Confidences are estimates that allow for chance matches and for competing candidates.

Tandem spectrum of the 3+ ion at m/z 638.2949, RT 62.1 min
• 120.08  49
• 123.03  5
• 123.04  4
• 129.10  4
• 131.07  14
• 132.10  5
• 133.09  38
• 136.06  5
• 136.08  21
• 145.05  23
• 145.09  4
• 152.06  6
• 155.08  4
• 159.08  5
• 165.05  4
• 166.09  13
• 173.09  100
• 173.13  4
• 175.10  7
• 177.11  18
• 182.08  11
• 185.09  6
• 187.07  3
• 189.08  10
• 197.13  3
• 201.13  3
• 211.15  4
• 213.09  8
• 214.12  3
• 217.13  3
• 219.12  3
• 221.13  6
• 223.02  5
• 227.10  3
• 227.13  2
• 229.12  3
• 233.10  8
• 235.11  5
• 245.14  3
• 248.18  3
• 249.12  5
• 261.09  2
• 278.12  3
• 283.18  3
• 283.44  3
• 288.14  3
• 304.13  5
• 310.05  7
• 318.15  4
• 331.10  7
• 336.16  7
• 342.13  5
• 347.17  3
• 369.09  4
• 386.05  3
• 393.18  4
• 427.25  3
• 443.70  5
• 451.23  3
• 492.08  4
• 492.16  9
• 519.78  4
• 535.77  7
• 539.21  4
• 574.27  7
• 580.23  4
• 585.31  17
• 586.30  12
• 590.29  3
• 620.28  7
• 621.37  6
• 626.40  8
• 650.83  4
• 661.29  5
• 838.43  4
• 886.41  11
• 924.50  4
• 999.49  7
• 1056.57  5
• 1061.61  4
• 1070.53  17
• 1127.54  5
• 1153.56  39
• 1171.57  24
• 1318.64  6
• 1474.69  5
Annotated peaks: 136.08 (Y immonium), 155.08 (b2-H2O), 173.09 (b2), 182.08 (y1), 283.18 (b3-H2O), 535.77 (b10 2+), 586.30 (b11 2+), 650.83 (b12 2+), 1070.53 (b10), 1153.56 (b11-H2O), 1171.57 (b11)
Ranked matches:
- ATKHSLECSLTETESNY, 0.90
Mods: none | Chemical formula: C79H125N21O32S | Monoisotopic mass: 1911.8520 Da | Precursor error: +5.7 ppm | Intensity explained: 33% | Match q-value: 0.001 | Neutral mass: 1911.863 Da | Order not shown by the fragments: A1-T2, K3-L10, T13-N16

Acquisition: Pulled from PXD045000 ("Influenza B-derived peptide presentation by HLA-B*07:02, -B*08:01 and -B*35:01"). The sample derives from Homo sapiens. Sample conditions: strain: C1R.B*35:01; material: B-lymphoblastoid cells; genotype: transfected with HLA-B*35:01; treatment: uninfected; extract: HLA class I peptides immunopurified with W6/32 antibody; fraction: pool 5. No digest: the peptides were measured without adding a protease. The instrument in this experiment was Q Exactive.